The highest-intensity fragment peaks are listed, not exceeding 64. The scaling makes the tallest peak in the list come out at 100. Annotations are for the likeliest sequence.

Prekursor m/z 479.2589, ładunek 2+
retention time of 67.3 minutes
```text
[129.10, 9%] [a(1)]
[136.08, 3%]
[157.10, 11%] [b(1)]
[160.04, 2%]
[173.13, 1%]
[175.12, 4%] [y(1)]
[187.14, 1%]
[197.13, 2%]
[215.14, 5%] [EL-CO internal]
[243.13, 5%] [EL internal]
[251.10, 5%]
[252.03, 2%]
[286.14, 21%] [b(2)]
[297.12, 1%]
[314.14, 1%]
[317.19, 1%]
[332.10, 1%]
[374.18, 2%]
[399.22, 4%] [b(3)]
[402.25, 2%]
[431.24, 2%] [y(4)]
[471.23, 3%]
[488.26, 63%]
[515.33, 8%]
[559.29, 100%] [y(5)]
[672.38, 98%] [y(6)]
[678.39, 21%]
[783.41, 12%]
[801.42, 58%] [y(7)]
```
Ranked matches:
1. [Carbamyl]-LELQGAQR (uncertain, 50%)
2. [Carbamyl]-LEQLGAQR (outside chance, 20%)
Measured neutral mass: 956.503 Da

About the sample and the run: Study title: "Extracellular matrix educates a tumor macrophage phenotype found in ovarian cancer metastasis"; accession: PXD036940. Source organism: Homo sapiens. Sample conditions: clinical group: ovarian cancer metastasis; extract: ECM enrichment, urea solubilization, trypsin digest. Digested with trypsin. MS used: Q Exactive.